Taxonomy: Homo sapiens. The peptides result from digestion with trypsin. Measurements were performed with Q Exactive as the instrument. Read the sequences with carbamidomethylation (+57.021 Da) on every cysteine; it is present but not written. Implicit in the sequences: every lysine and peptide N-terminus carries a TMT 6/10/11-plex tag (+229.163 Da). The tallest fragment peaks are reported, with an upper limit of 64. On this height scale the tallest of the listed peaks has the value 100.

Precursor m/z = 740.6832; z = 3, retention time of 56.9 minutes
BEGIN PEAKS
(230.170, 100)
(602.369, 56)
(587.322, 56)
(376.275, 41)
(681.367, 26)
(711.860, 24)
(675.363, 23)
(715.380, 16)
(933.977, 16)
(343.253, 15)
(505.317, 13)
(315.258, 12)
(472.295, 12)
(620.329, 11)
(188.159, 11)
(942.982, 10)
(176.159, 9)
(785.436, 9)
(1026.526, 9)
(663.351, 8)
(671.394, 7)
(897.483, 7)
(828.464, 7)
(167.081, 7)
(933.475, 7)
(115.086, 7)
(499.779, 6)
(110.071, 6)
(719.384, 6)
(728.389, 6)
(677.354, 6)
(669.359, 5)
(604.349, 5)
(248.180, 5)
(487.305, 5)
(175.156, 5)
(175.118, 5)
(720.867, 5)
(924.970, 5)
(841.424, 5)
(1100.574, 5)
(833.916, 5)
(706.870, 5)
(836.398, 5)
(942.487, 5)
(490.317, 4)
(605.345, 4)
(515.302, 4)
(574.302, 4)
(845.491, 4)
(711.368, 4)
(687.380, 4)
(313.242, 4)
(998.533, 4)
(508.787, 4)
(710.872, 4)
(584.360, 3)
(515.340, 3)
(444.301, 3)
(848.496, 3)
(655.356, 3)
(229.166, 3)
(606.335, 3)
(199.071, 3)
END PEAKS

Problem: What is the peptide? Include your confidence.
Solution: LEDQLS(+79.97)EGRNS(+79.97)PEK
Reliability: 0.99

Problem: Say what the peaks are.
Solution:
intact tag: 230.170
a1: 315.258
b1: 343.253
y1: 376.275
a2: 444.301
b2: 472.295
y2-H2O: 487.305
y7-H3PO4++: 499.779
y2: 505.317
y3-H2O: 584.360
b3: 587.322
y3: 602.369
b9-H3PO4++: 620.329
y4-H3PO4: 671.394
b10-H3PO4++: 677.354
a4: 687.380
b4: 715.380
y5-H3PO4: 785.436
b5: 828.464
b6-H3PO4: 897.483
b7-H3PO4: 1026.526

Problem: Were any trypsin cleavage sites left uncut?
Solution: Yes: after R9 (1 in all).

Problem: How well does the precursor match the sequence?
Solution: m/z (calc) = 740.6832; error = 0.0 ppm.

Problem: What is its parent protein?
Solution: Zinc finger protein 318 (ZNF318, Q5VUA4), residues 1233 to 1246.

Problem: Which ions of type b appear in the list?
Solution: b1, b2, b3, b4 and b5.